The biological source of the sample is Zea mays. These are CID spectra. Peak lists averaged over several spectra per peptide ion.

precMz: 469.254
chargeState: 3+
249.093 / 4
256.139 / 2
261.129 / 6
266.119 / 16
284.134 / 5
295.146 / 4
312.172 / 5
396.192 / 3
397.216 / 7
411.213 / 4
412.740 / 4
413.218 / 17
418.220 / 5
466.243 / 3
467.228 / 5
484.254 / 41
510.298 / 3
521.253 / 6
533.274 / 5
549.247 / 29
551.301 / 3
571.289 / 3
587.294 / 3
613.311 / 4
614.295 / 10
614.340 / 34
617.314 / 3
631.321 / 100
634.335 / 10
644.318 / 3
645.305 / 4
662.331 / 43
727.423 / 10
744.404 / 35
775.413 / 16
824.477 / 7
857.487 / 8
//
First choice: HQPWLIFATHR
Confidence: 99%
PTMs: none; Calculated monoisotopic mass: 1404.7415 Da; Share of listed intensity explained: 81%; Order taken from the database: H1-Q2, P3-W4, H10-R11
Labelled peaks: y2 +HR 312.172 | y3 +T 413.218 | y4 +A 484.254 | y5 +F 631.321 | y6 +I 744.404 | y7 +L 857.487 | b2 +HQ 266.119 | b4 +PW 549.247 | b5 +L 662.331 | b6 +I 775.413 | y2-NH3 295.146 | y3-NH3 396.192 | y4-H2O 466.243 | y4-NH3 467.228 | y5-H2O 613.311 | y5-NH3 614.295 | b2-NH3 249.093 | b5-H2O 644.318 | b5-NH3 645.305 | a4 521.253 | a5 634.335 | internal PW-CO 256.139 | internal PW 284.134 | internal PWL 397.216 | internal PWLI 510.298